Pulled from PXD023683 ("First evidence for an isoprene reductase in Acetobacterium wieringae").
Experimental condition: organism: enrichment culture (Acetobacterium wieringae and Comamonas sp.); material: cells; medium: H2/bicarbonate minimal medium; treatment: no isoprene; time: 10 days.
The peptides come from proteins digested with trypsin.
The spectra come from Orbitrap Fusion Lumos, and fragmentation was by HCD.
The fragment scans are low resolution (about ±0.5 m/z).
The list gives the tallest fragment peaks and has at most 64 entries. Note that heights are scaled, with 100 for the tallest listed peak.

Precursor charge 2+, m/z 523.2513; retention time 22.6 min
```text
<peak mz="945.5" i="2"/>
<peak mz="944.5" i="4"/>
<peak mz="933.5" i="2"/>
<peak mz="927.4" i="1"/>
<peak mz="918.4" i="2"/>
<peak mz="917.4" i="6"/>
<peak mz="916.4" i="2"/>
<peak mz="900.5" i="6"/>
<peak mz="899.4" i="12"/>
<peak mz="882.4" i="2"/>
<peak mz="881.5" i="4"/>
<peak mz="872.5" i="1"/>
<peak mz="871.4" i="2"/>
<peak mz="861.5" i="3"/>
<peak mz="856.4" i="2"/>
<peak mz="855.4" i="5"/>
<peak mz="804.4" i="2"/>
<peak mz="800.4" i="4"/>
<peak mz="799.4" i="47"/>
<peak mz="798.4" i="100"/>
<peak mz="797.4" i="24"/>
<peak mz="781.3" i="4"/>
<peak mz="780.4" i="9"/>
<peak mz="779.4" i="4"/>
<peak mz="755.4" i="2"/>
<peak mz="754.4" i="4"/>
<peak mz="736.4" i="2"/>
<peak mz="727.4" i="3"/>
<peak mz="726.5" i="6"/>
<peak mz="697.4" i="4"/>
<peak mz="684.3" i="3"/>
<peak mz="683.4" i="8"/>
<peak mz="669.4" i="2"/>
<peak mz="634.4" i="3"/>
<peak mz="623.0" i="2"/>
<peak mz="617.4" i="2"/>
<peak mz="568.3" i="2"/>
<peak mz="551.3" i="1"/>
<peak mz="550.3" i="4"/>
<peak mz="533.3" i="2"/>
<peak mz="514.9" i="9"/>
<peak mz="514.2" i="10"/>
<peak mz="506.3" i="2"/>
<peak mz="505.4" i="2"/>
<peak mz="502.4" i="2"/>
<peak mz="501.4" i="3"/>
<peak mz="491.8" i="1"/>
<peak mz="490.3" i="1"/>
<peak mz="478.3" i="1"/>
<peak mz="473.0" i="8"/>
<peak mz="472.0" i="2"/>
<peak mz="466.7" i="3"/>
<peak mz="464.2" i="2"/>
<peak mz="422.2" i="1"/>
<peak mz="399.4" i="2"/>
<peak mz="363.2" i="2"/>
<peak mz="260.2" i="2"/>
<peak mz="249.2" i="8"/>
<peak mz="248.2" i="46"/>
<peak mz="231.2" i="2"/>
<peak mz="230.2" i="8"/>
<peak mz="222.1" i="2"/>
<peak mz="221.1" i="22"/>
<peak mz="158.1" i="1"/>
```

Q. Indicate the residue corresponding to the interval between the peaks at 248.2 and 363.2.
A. The spacing of 115.0 matches aspartate (D), whose residue mass is 115.0.

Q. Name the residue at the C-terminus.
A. Lysine, i.e. K.

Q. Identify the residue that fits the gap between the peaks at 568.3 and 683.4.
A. Here the gap is 115.1, a match for aspartate (D) with its residue mass of 115.0.

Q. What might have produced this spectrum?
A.
* TFYRDDTK, 99%

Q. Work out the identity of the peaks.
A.
221.1: a2
230.2: y2-H2O
248.2: y2
249.2: b2
363.2: y3
514.2: parent-H2O++
550.3: b4-H2O
568.3: b4
634.4: y5
683.4: b5
684.3: b5 iso1
779.4: y6-H2O
780.4: b6-H2O or y6-NH3
797.4: y6
798.4: b6
799.4: b6 iso1
881.5: b7-H2O
899.4: b7
900.5: b7 iso1
944.5: y7
945.5: y7 iso1

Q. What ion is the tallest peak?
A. That peak, m/z 798.4, is b6: the first 6 residues (TFYRDD), charge 1+.

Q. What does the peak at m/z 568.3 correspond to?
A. At m/z 568.3: b4, corresponding to the first 4 residues (TFYR), charge 1+.

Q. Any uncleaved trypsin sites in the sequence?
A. Yes, 1: after R4.